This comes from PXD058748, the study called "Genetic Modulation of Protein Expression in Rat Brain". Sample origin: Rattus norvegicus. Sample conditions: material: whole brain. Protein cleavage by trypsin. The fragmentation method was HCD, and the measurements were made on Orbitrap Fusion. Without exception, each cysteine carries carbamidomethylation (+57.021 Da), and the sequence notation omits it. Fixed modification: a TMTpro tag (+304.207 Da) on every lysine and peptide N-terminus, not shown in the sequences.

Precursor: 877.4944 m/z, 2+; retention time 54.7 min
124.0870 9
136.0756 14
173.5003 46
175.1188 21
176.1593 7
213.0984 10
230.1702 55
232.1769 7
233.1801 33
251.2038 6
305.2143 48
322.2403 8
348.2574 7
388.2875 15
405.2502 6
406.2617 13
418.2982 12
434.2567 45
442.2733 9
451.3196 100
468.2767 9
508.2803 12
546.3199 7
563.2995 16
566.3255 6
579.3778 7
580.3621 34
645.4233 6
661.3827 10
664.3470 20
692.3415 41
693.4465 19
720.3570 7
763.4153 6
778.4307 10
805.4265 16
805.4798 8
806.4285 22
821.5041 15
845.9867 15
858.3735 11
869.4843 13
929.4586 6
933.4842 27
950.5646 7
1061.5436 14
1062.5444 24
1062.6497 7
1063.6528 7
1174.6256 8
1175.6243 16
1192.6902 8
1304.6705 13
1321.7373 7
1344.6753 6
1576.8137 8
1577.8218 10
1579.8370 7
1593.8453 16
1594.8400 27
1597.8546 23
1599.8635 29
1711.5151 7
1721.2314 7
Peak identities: 305.21 intact tag, 406.26 a1+, 434.26 b1+, 451.32 y1+, 563.30 b2+, 580.36 y2+, 664.35 a3+, 692.34 b3+, 693.45 y3+, 805.43 b4+, 821.50 y4+, 933.48 b5+, 1061.54 b6+, 1062.65 y6+, 1063.65 y6+ isotope, 1174.63 b7+
Peptide candidates: {"EEELQQLEK": "high, 99%"}
Formula: C64[13C]14H130N14[15N]4O26
Monoisotopic mass: 1752.9755 Da
Precursor error: -0.7 ppm
Bond coverage: 8 of 8
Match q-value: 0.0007
Precursor neutral mass: 1752.974 Da